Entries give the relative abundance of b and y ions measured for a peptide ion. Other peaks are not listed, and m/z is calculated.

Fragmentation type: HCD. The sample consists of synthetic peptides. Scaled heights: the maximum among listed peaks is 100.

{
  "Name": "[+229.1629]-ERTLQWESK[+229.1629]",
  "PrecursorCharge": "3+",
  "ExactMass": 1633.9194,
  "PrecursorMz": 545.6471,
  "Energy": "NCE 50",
  "ions": [[258.161,43,"b2^2"],[308.684,17,"b3^2"],[359.213,53,"b1"],[376.276,49,"y1"],[429.256,21,"b5^2"],[463.308,100,"y2"],[515.314,14,"b2"],[522.295,4,"b6^2"],[586.817,4,"b7^2"],[592.350,50,"y3"],[616.362,8,"b3"],[729.446,32,"b4"],[778.430,16,"y4"],[857.504,17,"b5"],[906.488,3,"y5"],[1019.572,1,"y6"],[1043.583,3,"b6"],[1172.626,1,"b7"],[1259.658,1,"b8"]]
}

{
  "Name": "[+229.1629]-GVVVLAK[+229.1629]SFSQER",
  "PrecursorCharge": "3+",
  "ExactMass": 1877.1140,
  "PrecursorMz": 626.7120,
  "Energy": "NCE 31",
  "ions": [[175.119,58,"y1"],[287.192,8,"b1"],[304.162,3,"y2"],[386.260,21,"b2"],[485.328,16,"b3"],[519.252,5,"y4"],[555.809,5,"y7^2"],[563.392,47,"b7^2"],[584.397,21,"b4"],[591.327,13,"y8^2"],[606.908,24,"b8^2"],[647.869,16,"y9^2"],[666.321,5,"y5"],[680.442,32,"b9^2"],[697.404,11,"y10^2"],[723.958,21,"b10^2"],[746.938,29,"y11^2"],[753.353,16,"y6"],[768.518,5,"b6"],[787.987,21,"b11^2"],[796.472,13,"y12^2"],[852.508,100,"b12^2"],[1110.610,5,"y7"],[1181.648,5,"y8"],[1294.732,5,"y9"]]
}

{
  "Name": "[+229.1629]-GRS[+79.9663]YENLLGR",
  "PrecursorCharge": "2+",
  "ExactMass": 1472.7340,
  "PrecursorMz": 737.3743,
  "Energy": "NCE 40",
  "ions": [[175.119,100,"y1"],[232.140,33,"y2"],[287.192,17,"b1"],[345.224,18,"y3"],[443.293,39,"b2"],[458.309,15,"y4"],[508.724,17,"b6^2"],[572.352,45,"y5"],[701.394,11,"y6"],[864.457,33,"y7"]]
}

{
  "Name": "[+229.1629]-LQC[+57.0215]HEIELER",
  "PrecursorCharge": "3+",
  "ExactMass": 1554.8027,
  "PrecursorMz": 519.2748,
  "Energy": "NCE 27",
  "ions": [[175.119,15,"y1"],[304.162,3,"y2"],[343.254,2,"b1"],[384.705,46,"b4^2"],[417.246,12,"y3"],[449.226,100,"b5^2"],[463.241,14,"y7^2"],[471.313,12,"b2"],[505.768,21,"b6^2"],[543.256,4,"y8^2"],[546.288,31,"y4"],[570.289,22,"b7^2"],[626.831,6,"b8^2"],[631.344,29,"b3"],[659.372,63,"y5"],[691.353,10,"b9^2"],[768.402,5,"b4"],[788.415,45,"y6"],[897.445,2,"b5"],[925.474,5,"y7"]]
}

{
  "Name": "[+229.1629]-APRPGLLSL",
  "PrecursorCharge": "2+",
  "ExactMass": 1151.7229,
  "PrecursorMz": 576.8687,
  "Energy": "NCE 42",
  "ions": [[132.102,30,"y1"],[219.134,72,"y2"],[301.207,100,"b1"],[326.211,5,"b4^2"],[332.218,7,"y3"],[354.721,17,"b5^2"],[411.263,25,"b6^2"],[445.302,3,"y4"],[467.805,23,"b7^2"],[502.324,5,"y5"],[511.321,28,"b8^2"],[554.361,12,"b3"],[599.376,40,"y6"],[708.435,3,"b5"],[755.477,3,"y7"],[821.519,13,"b6"],[852.530,60,"y8"],[934.604,5,"b7"],[1021.636,3,"b8"]]
}

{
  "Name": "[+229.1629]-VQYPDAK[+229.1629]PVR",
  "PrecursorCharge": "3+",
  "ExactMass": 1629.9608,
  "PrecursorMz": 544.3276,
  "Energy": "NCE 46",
  "ions": [[175.119,100,"y1"],[274.187,2,"y2"],[329.239,47,"b1"],[364.753,2,"y4^2"],[371.240,24,"y3"],[400.271,41,"y5^2"],[457.297,76,"b2"],[506.311,7,"y7^2"],[587.843,3,"y8^2"],[620.361,22,"b3"],[630.871,7,"b7^2"],[651.872,2,"y9^2"],[717.413,1,"b4"],[728.498,1,"y4"],[799.535,22,"y5"],[832.440,20,"b5"],[903.477,4,"b6"],[914.562,4,"y6"],[1011.615,17,"y7"],[1174.678,4,"y8"]]
}

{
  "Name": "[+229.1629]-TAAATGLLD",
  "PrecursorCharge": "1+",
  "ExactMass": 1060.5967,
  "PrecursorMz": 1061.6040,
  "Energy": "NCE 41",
  "ions": [[247.129,2,"y2"],[331.218,54,"b1"],[402.255,86,"b2"],[473.292,100,"b3"],[544.329,49,"b4"],[645.377,26,"b5"],[702.398,36,"b6"],[815.482,5,"b7"]]
}

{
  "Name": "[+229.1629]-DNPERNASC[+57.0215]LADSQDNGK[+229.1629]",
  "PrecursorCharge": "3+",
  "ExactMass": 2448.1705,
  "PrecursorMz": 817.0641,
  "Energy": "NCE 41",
  "ions": [[345.197,90,"b1"],[376.276,37,"y1"],[421.222,17,"b5^2"],[433.297,60,"y2"],[459.240,69,"b2"],[478.243,11,"b6^2"],[513.762,5,"b7^2"],[547.340,100,"y3"],[556.293,8,"b3"],[557.278,15,"b8^2"],[637.293,47,"b9^2"],[662.367,51,"y4"],[685.335,40,"b4"],[693.835,16,"b10^2"],[729.354,24,"b11^2"],[786.867,85,"b12^2"],[790.426,18,"y5"],[830.383,10,"b13^2"],[877.458,59,"y6"],[882.928,5,"y14^2"],[894.413,6,"b14^2"],[951.926,9,"b15^2"],[955.479,5,"b6"],[992.485,22,"y7"],[995.976,8,"y16^2"],[1052.998,10,"y17^2"],[1063.522,12,"y8"],[1113.549,7,"b8"],[1273.579,4,"b9"],[1572.727,7,"b12"]]
}